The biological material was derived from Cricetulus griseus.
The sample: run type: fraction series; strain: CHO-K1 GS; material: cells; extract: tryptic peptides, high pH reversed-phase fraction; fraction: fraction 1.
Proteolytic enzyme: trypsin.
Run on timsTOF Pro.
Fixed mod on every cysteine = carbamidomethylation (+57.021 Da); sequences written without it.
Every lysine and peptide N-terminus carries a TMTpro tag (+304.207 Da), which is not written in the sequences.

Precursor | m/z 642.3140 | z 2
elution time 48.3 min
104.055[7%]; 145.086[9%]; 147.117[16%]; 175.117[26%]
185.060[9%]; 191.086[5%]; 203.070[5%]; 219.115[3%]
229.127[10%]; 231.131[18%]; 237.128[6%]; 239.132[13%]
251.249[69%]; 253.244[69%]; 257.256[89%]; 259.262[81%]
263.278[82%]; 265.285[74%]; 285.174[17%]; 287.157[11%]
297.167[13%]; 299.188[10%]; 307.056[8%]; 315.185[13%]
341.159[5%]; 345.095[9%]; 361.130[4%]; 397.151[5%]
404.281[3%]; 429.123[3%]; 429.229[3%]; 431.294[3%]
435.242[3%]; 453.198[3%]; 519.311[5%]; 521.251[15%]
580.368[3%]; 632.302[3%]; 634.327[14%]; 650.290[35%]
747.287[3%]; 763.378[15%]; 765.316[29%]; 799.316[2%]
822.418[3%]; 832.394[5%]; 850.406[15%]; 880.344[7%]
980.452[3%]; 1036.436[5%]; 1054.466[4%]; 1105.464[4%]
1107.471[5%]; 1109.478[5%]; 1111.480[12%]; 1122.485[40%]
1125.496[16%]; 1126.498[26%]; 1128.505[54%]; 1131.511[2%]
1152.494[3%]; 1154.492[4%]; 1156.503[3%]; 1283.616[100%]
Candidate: VDDESMQR
Confidence: very high
Modified residues: only the fixed ones; Chemical formula: C45[13C]7H87N13[15N]2O20S; Calculated monoisotopic mass: 1282.6148 Da; Bonds covered: 6 of 7; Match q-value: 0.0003
What each peak is: {"175.117": "y1", "521.251": "y4", "650.290": "y5", "765.316": "y6", "880.344": "y7", "404.281": "b1", "519.311": "b2", "634.327": "b3", "763.378": "b4", "850.406": "b5", "832.394": "b5-H2O", "822.418": "a5", "1283.616": "precursor", "104.055": "M immonium"}